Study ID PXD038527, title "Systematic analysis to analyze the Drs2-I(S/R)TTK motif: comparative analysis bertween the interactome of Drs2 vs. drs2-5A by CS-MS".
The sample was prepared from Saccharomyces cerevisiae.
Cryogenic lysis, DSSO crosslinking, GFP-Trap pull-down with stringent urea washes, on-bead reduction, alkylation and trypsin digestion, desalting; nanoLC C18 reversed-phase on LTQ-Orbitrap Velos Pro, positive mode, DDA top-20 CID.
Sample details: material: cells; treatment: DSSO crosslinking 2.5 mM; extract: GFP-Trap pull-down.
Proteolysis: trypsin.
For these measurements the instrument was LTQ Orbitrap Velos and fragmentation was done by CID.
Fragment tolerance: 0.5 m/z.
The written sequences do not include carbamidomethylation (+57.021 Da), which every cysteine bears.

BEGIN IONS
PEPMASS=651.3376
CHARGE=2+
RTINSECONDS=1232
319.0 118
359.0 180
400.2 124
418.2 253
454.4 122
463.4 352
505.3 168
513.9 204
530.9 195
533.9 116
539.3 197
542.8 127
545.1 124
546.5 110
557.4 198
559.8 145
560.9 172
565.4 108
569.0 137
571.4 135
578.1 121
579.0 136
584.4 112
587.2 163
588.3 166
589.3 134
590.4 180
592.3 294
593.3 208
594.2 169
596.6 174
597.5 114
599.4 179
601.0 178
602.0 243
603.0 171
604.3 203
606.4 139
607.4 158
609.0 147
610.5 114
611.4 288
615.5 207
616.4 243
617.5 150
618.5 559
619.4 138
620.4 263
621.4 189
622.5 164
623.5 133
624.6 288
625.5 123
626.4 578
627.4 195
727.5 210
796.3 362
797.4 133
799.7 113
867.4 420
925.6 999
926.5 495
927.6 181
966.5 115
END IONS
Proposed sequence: TSSTPTTPERPK
P(correct): 99%
PTMs: none; Elemental formula: C54H92N16O21; Theoretical neutral mass: 1300.6623 Da; Matched intensity: 24%; Bond coverage: 4 of 11; From protein: Rho-GTPase-activating protein RGD3 (RGD3, P38870); Position in protein: 757-768; Precursor neutral mass: 1300.661 Da; Residues the ladder does not order: T1-T4, P5-T6, P8-E9, R10-K12
Fragment ions:
400.2 → y(3)
626.4 → y(5)
727.5 → y(6)
925.6 → y(8)
463.4 → y(8)²⁺
557.4 → y(10)²⁺ or b(6)-H2O
627.4 → y(5) isotope
926.5 → y(8) isotope